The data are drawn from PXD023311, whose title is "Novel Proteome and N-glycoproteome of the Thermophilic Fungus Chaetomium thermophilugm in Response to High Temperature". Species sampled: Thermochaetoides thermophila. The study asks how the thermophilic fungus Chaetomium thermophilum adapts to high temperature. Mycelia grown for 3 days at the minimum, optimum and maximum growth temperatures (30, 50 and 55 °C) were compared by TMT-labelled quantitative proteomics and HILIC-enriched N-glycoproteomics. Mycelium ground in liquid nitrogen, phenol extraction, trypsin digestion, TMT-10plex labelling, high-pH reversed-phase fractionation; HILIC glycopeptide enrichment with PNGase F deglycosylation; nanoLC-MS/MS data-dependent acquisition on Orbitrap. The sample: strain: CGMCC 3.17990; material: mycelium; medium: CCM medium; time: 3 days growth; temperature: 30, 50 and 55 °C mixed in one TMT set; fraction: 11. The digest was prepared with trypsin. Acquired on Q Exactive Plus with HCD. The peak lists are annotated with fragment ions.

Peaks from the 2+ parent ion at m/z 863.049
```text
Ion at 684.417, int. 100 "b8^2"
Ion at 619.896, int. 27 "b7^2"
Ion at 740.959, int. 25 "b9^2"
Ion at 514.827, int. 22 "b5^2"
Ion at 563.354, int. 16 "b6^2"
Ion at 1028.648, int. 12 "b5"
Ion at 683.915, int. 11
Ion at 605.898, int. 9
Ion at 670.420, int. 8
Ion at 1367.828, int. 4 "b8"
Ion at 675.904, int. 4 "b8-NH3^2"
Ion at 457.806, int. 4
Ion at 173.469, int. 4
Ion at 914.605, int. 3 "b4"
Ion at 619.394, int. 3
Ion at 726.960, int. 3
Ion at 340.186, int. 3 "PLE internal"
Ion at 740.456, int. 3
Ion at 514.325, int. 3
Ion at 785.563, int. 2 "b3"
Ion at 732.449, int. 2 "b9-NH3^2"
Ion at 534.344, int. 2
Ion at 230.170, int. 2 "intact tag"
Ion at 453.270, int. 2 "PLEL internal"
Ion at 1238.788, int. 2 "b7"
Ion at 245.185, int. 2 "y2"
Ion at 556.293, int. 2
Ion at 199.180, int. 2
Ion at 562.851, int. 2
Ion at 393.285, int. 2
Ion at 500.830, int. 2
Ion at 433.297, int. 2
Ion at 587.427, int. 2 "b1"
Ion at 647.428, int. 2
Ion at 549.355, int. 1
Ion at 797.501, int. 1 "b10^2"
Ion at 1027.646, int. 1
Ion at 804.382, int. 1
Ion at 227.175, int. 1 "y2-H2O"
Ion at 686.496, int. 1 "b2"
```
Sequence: [TMT6plex]-K[TMT6plex]VVENPLELLL
Certainty: secure, 99%
Lower-ranked matches: -
Modifications: a TMT 6/10/11-plex tag on the N-terminus and a TMT 6/10/11-plex tag on K1
Molecular formula: C75[13C]8H143N15[15N]2O21
Bonds covered: 10 of 10
Organism: Chaetomium thermophilum
Residues the ladder does not order: none